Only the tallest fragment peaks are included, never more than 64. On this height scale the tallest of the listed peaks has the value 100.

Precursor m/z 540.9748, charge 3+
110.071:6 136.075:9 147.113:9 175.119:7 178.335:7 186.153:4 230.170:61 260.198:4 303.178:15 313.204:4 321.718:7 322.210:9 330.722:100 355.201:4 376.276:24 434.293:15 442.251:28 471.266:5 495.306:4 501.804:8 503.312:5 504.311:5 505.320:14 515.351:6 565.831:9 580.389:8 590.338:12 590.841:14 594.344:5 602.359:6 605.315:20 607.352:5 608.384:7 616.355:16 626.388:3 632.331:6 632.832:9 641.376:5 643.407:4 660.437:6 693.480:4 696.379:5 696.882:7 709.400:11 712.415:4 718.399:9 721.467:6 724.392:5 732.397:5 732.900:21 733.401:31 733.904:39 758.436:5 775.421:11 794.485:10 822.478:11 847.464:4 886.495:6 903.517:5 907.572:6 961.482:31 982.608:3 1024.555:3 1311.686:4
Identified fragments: 136.075 -> imm. Y, 230.170 -> whole tag, 322.210 -> y3-NH3++, 330.722 -> y3++, 376.276 -> y1, 442.251 -> b2, 515.351 -> y2-NH3, 590.338 -> y8++, 590.841 -> y8++ M+1, 605.315 -> b3, 643.407 -> y3-NH3, 660.437 -> y3, 718.399 -> b4, 758.436 -> y4-NH3, 775.421 -> b5, 886.495 -> y6-NH3, 903.517 -> y6, 961.482 -> b7
First choice: [TMT6plex]-PDYLGADQRK[TMT6plex]
Certainty: very high, 99%
Could also be: none close
Mods: a TMT 6/10/11-plex tag on the N-terminus and a TMT 6/10/11-plex tag on K10
Calculated monoisotopic mass: 1619.9037 Da
Error: -0.7 ppm
Cleavages seen: 6 of 9
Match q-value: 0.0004
Protein match: 26S proteasome regulatory subunit 7 (PSMC2, P35998)
Observed mass: 1619.903 Da
Order not shown by the fragments: P1-D2, A6-D7, Q8-R9

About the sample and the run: The sample was prepared from Homo sapiens. The sample was digested using trypsin. Fragmentation: HCD; instrument: Orbitrap Fusion Lumos.